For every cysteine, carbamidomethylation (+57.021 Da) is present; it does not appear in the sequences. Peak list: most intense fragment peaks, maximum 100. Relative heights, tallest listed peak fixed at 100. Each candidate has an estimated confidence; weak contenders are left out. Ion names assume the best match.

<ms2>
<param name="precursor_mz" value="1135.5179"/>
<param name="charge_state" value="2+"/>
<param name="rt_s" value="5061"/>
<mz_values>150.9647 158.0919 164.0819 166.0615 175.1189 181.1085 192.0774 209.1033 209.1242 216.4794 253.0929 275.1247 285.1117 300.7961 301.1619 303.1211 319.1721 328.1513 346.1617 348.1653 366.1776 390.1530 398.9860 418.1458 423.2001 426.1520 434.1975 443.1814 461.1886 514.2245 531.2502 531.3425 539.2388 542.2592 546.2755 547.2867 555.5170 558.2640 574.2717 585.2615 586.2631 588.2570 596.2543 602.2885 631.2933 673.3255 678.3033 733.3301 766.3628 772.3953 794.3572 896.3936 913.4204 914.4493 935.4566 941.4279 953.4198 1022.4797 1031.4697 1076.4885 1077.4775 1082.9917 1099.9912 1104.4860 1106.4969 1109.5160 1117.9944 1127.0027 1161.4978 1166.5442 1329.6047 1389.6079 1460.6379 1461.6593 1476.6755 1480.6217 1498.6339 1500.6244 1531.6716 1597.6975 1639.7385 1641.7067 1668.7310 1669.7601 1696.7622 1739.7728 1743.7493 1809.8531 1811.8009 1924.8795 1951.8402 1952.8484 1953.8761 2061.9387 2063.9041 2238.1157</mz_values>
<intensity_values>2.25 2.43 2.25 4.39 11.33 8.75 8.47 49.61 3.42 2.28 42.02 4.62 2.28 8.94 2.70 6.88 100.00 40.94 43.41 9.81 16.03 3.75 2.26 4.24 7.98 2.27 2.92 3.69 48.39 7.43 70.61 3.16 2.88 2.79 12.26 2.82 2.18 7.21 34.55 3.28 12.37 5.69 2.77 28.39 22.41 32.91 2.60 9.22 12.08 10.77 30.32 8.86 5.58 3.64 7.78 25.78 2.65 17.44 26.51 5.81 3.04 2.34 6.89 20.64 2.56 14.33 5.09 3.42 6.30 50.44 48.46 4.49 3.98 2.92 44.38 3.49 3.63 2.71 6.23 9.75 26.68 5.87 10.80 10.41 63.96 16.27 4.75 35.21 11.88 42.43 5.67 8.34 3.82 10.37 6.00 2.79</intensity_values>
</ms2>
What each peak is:
| m/z | ion |
|---|---|
| 175.1189 | y1 +R |
| 319.1721 | y3 +GS |
| 434.1975 | y4 +D |
| 531.2502 | y5 +P |
| 602.2885 | y6 +A |
| 673.3255 | y7 +A |
| 772.3953 | y8 +V |
| 935.4566 | y9 +Y |
| 1022.4797 | y10 +S |
| 1109.5160 | y11 +S |
| 1166.5442 | y12 +G |
| 1329.6047 | y13 +Y |
| 1476.6755 | y14 +F |
| 1639.7385 | y15 +Y |
| 1696.7622 | y16 +G |
| 1809.8531 | y17 +L |
| 1924.8795 | y18 +D |
| 2061.9387 | y19 +H |
| 1031.4697 | y19++ |
| 1099.9912 | y20++ +H |
| 209.1033 | b2 +AH |
| 346.1617 | b3 +H |
| 461.1886 | b4 +D |
| 574.2717 | b5 +L |
| 631.2933 | b6 +G |
| 794.3572 | b7 +Y |
| 941.4279 | b8 +F |
| 1104.4860 | b9 +Y |
| 1161.4978 | b10 +G |
| 1498.6339 | b13 +SSY |
| 1597.6975 | b14 +V |
| 1668.7310 | b15 +A |
| 1739.7728 | b16 +A |
| 1951.8402 | b18 +PD |
| 158.0919 | y1-NH3 |
| 301.1619 | y3-H2O |
| 514.2245 | y5-NH3 |
| 585.2615 | y6-NH3 |
| 328.1513 | b3-H2O |
| 443.1814 | b4-H2O |
| 1480.6217 | b13-H2O |
| 181.1085 | a2 |
| 546.2755 | a5 |
| 766.3628 | a7 |
| 1076.4885 | a9 |
| 1127.0027 | prec-NH3++ |
| 253.0929 | internal HD |
| 275.1247 | internal HH |
| 366.1776 | internal HDL |
| 390.1530 | internal HHD |
| 423.2001 | internal HDLG |
| 1952.8484 | b18 isotope |
Sequence: AHHDLGYFYGSSYVAAPDGSR (confidence 99%)
Modifications: none
Protein match: Beta-ureidopropionase (Upb1, Q03248)
Residues: 306-326
Precursor neutral mass: 2269.021 Da

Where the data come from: The sample comes from Rattus norvegicus. Sample conditions: strain: Sprague-Dawley; material: liver; treatment: disulfiram; dose: 100 mg/kg body weight; medium: standard diet; time: 12 weeks. Proteins were cut into peptides with trypsin. MS instrument: Q Exactive | fragmentation: HCD.